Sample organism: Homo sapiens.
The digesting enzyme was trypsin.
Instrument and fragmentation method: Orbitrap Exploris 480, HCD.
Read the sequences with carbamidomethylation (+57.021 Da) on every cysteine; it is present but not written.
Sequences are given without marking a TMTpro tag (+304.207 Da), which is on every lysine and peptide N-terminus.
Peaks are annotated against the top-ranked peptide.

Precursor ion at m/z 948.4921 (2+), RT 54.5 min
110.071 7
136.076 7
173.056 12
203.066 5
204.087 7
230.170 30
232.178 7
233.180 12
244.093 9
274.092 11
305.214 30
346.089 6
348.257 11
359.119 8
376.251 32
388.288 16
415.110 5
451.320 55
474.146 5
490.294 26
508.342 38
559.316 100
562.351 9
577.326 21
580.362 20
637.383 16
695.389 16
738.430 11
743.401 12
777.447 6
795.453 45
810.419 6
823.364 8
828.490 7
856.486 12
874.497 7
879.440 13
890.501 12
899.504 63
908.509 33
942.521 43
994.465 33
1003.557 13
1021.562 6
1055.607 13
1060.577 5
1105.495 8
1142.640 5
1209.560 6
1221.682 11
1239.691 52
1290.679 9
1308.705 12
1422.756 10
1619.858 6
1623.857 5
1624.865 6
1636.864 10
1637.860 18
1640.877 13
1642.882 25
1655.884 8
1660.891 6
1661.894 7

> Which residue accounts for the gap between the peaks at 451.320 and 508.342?
Gap: 57.022 | Match: glycine (G) | Residue mass: 57.021

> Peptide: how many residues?
Residue count: 12.

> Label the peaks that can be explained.
451.32: y_1; 508.34: y_2; 637.38: y_3; 738.43: y_4; 795.45: y_5; 942.52: y_6; 1055.61: y_7; 1142.64: y_8; 1239.69: y_9; 376.25: b_1; 490.29: b_2; 777.45: y_5-H2O; 1221.68: y_9-H2O; 1308.71: y_10-H3PO4; 1422.76: y_11-H3PO4; 559.32: b_3-H3PO4; 743.40: b_5-H3PO4; 823.36: b_5-H2O; 856.49: b_6-H3PO4; 1003.56: b_7-H3PO4; 1060.58: b_8-H3PO4; 348.26: a_1; 899.50: parent-H3PO4²⁺; 305.21: intact tag

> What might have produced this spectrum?
ANS(+79.97)PSLFGTEGK
Probability: 99%